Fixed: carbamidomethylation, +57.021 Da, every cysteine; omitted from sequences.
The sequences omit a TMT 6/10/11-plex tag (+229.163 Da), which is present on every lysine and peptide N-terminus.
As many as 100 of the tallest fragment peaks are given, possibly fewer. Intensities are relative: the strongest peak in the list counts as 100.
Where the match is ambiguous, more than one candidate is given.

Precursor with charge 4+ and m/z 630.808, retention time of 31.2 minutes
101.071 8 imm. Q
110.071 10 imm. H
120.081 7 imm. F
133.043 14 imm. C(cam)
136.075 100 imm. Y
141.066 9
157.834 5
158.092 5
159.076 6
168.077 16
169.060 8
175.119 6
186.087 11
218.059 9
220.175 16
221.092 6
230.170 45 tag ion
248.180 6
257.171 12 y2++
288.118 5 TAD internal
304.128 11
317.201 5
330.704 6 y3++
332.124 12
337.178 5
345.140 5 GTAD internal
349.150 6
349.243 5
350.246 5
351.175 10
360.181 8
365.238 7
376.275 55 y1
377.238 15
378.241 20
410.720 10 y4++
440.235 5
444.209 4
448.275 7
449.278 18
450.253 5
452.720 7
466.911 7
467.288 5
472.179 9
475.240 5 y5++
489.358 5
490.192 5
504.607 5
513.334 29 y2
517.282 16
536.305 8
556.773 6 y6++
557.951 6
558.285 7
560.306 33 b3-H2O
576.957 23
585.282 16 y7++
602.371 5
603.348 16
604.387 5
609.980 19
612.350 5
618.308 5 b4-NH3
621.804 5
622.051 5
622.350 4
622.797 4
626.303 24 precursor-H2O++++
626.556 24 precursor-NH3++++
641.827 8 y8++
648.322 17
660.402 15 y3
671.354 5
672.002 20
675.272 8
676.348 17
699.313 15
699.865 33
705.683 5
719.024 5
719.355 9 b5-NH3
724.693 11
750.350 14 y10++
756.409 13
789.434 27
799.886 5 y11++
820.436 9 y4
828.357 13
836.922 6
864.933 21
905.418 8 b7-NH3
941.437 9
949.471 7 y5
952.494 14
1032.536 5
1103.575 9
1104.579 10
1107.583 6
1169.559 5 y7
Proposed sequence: QGYGTADVGCIGYECFHK
Confidence: near certain
Competing matches: nothing close
Theoretical neutral mass: 2519.1979 Da
Explained intensity: 42%
Protein's organism: Oceanidesulfovibrio marinus
Observed mass: 2519.203 Da
Order not shown by the fragments: Q1-D7, G9-C10

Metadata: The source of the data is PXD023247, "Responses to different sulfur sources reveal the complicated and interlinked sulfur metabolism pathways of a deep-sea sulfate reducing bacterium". Species sampled: Oceanidesulfovibrio marinus. For digestion, trypsin was used. Acquisition: HCD on Q Exactive Plus.